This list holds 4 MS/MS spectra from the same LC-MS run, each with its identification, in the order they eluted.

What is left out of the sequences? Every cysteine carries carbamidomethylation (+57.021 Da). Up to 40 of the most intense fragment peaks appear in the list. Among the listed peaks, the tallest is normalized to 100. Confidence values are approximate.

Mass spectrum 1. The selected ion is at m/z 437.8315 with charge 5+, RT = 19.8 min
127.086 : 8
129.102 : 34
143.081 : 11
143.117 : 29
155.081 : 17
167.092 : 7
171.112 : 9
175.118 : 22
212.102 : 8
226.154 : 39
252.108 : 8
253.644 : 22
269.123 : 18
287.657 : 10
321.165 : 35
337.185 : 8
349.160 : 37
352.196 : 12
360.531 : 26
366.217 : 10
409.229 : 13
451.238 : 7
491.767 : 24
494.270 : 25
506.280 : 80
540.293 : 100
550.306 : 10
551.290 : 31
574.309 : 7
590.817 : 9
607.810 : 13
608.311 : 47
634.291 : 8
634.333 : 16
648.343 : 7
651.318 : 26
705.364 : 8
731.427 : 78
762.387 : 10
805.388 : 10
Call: (+43.01)-GGPKPGGGPGLSTPGGHPKPPHR, probability 90%
Neutral mass: 2184.121 Da
Ion assignments: 127.086 internal GP-CO, 143.117 internal GL-CO, 155.081 internal GP, 171.112 internal GL, 175.118 y1+, 212.102 internal PGG, 226.154 internal PK, 252.108 internal GGH, 253.644 y4++, 269.123 internal PGGG, 349.160 internal PGGH, 360.531 y10+++, 366.217 y6++, 409.229 y3+, 491.767 y9++, 494.270 internal PKPGGG, 506.280 y4+, 540.293 y10++, 574.309 internal PGGHPK, 590.817 y11++, 634.291 b8-NH3+, 634.333 y12++, 651.318 b8+, 731.427 y6+, 805.388 b10+

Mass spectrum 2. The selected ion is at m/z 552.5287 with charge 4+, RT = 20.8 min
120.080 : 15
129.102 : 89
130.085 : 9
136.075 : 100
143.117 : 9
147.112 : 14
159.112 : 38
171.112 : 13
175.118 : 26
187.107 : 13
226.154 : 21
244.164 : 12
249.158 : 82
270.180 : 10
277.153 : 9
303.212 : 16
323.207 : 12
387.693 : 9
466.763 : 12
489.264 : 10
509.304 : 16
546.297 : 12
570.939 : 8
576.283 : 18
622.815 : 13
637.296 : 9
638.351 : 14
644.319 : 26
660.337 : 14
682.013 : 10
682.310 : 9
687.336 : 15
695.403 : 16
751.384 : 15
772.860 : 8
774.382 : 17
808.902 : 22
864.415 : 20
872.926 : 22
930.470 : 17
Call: YISVQDKEGEKGVNNGGEKR, probability 99%
Neutral mass: 2206.086 Da
Ion assignments: 136.075 imm Y, 159.112 internal SV-CO, 175.118 y1+, 187.107 internal SV, 249.158 a2+, 277.153 b2+, 303.212 y2+, 387.693 y7++, 546.297 y5+, 622.815 y12++, 644.319 y18+++, 660.337 y6+, 682.013 y19+++, 687.336 y13++, 751.384 y14++, 774.382 y7+, 808.902 y15++, 864.415 y16-NH3++, 872.926 y16++, 930.470 y9+

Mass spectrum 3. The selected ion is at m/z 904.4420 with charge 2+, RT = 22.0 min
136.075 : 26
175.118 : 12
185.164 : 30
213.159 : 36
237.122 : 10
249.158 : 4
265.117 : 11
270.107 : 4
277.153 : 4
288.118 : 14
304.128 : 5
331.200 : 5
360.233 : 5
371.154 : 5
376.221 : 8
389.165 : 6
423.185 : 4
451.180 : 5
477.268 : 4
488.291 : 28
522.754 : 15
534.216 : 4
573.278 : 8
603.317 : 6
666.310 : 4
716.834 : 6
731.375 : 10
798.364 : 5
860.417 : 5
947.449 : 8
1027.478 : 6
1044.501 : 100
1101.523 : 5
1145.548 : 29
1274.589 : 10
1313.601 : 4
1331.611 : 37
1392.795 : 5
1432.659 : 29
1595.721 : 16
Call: VLYTGETPSEQDQGKR, probability 99%
Neutral mass: 1806.869 Da
Ion assignments: 136.075 imm Y, 175.118 y1+, 185.164 a2+, 213.159 b2+, 237.122 internal YT-CO, 249.158 internal LY-CO, 265.117 internal YT, 270.107 internal TGE-H2O, 277.153 internal LY, 288.118 internal TGE, 360.233 y3+, 376.221 b3+, 389.165 internal TGET, 451.180 internal YTGE, 477.268 b4+, 488.291 y4+, 522.754 y9++, 573.278 y10++, 603.317 y5+, 666.310 y12++, 716.834 y13++, 731.375 y6+, 798.364 y14++, 860.417 y7+, 947.449 y8+, 1027.478 y9-NH3+, 1044.501 y9+, 1145.548 y10+, 1274.589 y11+, 1313.601 y12-H2O+, 1331.611 y12+, 1432.659 y13+, 1595.721 y14+

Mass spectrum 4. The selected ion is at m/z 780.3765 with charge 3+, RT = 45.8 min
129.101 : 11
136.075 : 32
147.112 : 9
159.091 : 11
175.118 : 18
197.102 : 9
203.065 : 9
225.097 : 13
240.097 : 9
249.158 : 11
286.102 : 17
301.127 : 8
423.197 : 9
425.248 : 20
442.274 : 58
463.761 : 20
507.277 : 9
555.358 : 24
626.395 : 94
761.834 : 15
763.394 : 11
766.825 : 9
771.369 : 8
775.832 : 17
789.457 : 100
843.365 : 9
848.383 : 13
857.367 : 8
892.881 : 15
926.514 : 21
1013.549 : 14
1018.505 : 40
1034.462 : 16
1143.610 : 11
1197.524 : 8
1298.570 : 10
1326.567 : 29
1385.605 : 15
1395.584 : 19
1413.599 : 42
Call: DSTPYRQWYESHYALPLGR, probability 99%
Neutral mass: 2338.108 Da
Ion assignments: 136.075 imm Y, 159.091 imm W, 175.118 y1+, 197.102 internal SH-CO, 203.065 b2+, 225.097 internal SH, 286.102 b3-H2O+, 301.127 internal HY, 425.248 y4-NH3+, 442.274 y4+, 463.761 y8++, 507.277 y9++, 555.358 y5+, 626.395 y6+, 766.825 b12-H2O++, 775.832 b12++, 789.457 y7+, 848.383 b7+, 857.367 b13++, 892.881 b14++, 926.514 y8+, 1013.549 y9+, 1018.505 y16++, 1034.462 b8+, 1197.524 b9+, 1298.570 a10+, 1326.567 b10+, 1385.605 a11+, 1395.584 b11-H2O+, 1413.599 b11+

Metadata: The sample was obtained from Homo sapiens. Experimental condition: clinical group: histologically normal; time: fetal; material: testis; extract: basic reversed-phase peptide fractionation; method: basic reversed-phase fractionation, LTQ Orbitrap Elite; fraction: 24. The fragmentation method was HCD.